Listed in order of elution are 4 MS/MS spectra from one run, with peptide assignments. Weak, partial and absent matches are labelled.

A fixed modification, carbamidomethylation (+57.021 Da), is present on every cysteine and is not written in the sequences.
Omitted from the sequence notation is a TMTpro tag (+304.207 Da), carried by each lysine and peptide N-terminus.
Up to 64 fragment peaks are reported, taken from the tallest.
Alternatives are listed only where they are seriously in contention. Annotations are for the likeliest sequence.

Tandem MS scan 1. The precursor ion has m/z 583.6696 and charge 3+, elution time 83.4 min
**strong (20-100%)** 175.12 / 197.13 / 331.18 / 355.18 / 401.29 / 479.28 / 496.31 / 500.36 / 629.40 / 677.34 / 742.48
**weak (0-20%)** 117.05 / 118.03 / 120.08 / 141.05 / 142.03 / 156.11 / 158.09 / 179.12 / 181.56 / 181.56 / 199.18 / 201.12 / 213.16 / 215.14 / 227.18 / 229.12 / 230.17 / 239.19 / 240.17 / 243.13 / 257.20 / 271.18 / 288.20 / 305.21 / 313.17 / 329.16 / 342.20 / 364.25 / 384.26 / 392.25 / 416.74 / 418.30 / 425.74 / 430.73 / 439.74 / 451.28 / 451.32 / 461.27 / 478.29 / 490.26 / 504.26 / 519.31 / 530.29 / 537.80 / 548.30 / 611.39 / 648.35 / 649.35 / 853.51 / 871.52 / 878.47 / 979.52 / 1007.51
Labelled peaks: 175.12 = y1, 288.20 = y2, 878.47 = y7, 439.74 = y7++, 1007.51 = y8, 504.26 = y8++, 629.40 = b3, 742.48 = b4, 871.52 = b5, 158.09 = y1-NH3, 271.18 = y2-NH3, 430.73 = y7-H2O++, 611.39 = b3-H2O, 853.51 = b5-H2O, 342.20 = internal-VLE, 120.08 = immonium F, 305.21 = tag ion
Rank 1: QPVLEFSLENLR (unlikely, 25%); or something else (likely, 75%)

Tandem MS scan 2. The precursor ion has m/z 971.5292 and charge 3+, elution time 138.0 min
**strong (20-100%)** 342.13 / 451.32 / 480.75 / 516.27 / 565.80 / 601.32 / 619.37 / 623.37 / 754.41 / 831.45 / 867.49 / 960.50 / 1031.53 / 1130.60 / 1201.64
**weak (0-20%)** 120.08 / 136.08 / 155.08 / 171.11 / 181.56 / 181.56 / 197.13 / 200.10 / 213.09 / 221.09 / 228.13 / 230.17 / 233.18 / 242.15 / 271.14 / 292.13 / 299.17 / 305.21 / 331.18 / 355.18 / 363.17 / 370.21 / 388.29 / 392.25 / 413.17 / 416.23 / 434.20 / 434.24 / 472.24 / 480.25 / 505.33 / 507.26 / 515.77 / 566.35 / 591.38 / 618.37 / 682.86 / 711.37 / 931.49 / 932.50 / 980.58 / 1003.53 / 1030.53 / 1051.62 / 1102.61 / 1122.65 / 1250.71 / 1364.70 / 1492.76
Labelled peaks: 451.32 = y1, 566.35 = y2, 623.37 = y3, 754.41 = y4, 867.49 = y5, 980.58 = y6, 1051.62 = y7, 1122.65 = y8, 1250.71 = y9, 392.25 = b1, 505.33 = b2, 619.37 = b3, 831.45 = b5, 960.50 = b6, 1031.53 = b7, 1130.60 = b8, 1201.64 = b9, 1364.70 = b10, 1492.76 = b12, 591.38 = a3, 932.50 = a6, 1003.53 = a7, 1102.61 = a8, 171.11 = internal-AV, 200.10 = internal-QA, 213.09 = internal-PD, 221.09 = internal-YG, 228.13 = internal-IN, 242.15 = internal-AVA, 271.14 = internal-QAA, 292.13 = internal-AYG, 299.17 = internal-AVQ, 342.13 = internal-PDE, 363.17 = internal-AYGA, 370.21 = internal-AAVQ, 413.17 = internal-PDEA, 136.08 = immonium Y, 305.21 = tag ion
Rank 1: SINPDEAVAYGAAVQAAILMGDK (confident, 99%)

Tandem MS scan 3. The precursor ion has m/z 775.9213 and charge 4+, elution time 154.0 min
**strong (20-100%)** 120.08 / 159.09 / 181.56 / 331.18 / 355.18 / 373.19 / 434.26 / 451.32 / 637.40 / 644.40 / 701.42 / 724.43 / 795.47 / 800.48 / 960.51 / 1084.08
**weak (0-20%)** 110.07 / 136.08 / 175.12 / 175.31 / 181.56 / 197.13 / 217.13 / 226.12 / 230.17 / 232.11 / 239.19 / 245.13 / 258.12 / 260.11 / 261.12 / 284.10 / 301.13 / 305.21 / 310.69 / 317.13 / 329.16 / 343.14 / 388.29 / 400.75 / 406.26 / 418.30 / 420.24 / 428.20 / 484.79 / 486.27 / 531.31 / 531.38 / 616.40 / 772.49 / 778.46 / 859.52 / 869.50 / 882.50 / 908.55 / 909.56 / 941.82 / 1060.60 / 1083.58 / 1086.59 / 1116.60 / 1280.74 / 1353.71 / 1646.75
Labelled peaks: 451.32 = y1, 637.40 = y2, 724.43 = y3, 795.47 = y4, 908.55 = y5, 1280.74 = y8, 434.26 = b1, 531.31 = b2, 644.40 = b3, 701.42 = b4, 800.48 = b5, 960.51 = b6, 1116.60 = b8, 310.69 = y2-NH3++, 406.26 = a1, 616.40 = a3, 772.49 = a5, 217.13 = internal-PF-CO, 232.11 = internal-VC-CO, 245.13 = internal-PF, 258.12 = internal-AW, 260.11 = internal-VC, 261.12 = internal-YP, 301.13 = internal-WN, 317.13 = internal-GVC, 373.19 = internal-PFQ, 486.27 = internal-PFQI, 120.08 = immonium F, 136.08 = immonium Y, 159.09 = immonium W, 305.21 = tag ion
Rank 1: EPLGVCVGIGAWNYPFQIASWK (confident, 99%)
Source protein: 4-trimethylaminobutyraldehyde dehydrogenase (ALDH9A1, P49189); Protein positions: 145-166

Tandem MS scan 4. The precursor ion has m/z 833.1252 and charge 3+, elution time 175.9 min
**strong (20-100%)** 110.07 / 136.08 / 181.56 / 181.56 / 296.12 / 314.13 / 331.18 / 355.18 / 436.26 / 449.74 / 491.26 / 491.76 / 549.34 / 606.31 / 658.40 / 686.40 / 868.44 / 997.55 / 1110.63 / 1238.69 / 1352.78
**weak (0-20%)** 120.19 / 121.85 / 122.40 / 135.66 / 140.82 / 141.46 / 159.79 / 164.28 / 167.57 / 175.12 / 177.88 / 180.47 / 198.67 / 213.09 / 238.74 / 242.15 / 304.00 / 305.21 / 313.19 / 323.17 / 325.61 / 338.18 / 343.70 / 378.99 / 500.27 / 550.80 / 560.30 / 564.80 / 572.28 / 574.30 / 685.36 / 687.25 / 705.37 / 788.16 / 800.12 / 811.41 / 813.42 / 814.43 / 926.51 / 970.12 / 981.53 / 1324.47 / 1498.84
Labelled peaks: 175.12 = y1, 338.18 = y2, 572.28 = y4, 685.36 = y5, 813.42 = y6, 926.51 = y7, 997.55 = y8, 1110.63 = y9, 1238.69 = y10, 1498.84 = y12, 436.26 = b1, 549.34 = b2, 686.40 = b3, 343.70 = b3++, 449.74 = b5++, 500.27 = b6++, 491.26 = b6-H2O++, 564.80 = b7-H2O++, 658.40 = a3, 213.09 = internal-PD, 242.15 = internal-IQ, 296.12 = internal-PDT-H2O, 313.19 = internal-QLA, 314.13 = internal-PDT, 110.07 = immonium H, 136.08 = immonium Y, 305.21 = tag ion, 491.76 = b6-H2O++ isotope
Rank 1: MLHPDTFIQLALQLAYYR (confident, 99%)
Source protein: Peroxisomal carnitine O-octanoyltransferase (CROT, Q9UKG9); Protein positions: 413-430

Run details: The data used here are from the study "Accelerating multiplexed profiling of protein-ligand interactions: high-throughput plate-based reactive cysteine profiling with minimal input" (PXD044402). Organism(s): Homo sapiens. The study develops a plate-based, low-input, 18-plex TMT reactive cysteine profiling platform and uses it to screen electrophile libraries and covalent drugs for cysteine engagement in native human cell proteomes. Compound-treated lysates are labelled with a desthiobiotin iodoacetamide probe, multiplexed with TMT, enriched on streptavidin and analysed by LC-MS/MS. Proteins were proteolysed with trypsin. Mass spectrometer Orbitrap Eclipse, fragmentation HCD.